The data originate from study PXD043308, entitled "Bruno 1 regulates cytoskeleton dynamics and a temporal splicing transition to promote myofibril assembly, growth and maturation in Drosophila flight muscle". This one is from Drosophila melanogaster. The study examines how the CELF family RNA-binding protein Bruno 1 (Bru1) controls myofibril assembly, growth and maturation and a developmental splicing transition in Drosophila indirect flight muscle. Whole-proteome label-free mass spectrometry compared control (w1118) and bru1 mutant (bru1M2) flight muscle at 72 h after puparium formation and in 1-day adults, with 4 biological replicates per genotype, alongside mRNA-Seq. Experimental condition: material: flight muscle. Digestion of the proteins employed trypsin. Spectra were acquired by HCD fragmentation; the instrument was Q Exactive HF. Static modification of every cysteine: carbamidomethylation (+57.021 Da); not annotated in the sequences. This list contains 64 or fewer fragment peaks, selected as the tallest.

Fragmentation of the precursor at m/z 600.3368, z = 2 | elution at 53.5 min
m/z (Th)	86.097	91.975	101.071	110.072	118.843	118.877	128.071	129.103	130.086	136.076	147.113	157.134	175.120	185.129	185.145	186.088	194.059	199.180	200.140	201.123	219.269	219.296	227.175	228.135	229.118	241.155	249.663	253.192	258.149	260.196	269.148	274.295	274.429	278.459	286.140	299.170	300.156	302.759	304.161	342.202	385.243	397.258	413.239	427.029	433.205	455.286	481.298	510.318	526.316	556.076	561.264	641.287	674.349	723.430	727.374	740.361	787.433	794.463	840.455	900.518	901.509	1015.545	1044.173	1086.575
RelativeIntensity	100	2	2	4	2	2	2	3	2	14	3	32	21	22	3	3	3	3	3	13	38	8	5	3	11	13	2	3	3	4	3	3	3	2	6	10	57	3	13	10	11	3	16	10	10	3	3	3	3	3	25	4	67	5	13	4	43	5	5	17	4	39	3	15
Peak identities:
175.12 → y1
304.16 → y2
433.21 → y3
561.26 → y4
674.35 → y5
787.43 → y6
900.52 → y7
1015.55 → y8
1086.58 → y9
185.13 → b2
300.16 → b3
413.24 → b4
157.13 → a2
385.24 → a4
199.18 → internal LL-CO
201.12 → internal DL-CO
227.18 → internal LL
229.12 → internal DL
342.20 → internal DLL
455.29 → internal DLLL
86.10 → immonium L/I
101.07 → immonium Q
Putative IDs: {"LADLLLQEER": "confident"}
Modifications: none; Formula: C52H90N14O18; Calculated monoisotopic mass: 1198.6558 Da; Error: +2.7 ppm; Bonds covered: 9 of 9; Protein: Leucine-rich PPR motif-containing protein, mitochondrial (bsf, Q9VJ86); Location: 753-762; Measured neutral mass: 1198.659 Da
Probably co-isolated: LRNDLDLYANVVHVR [z=3] - y4 510.32, y6 723.43, b6 727.37, y7 794.46, b7 840.46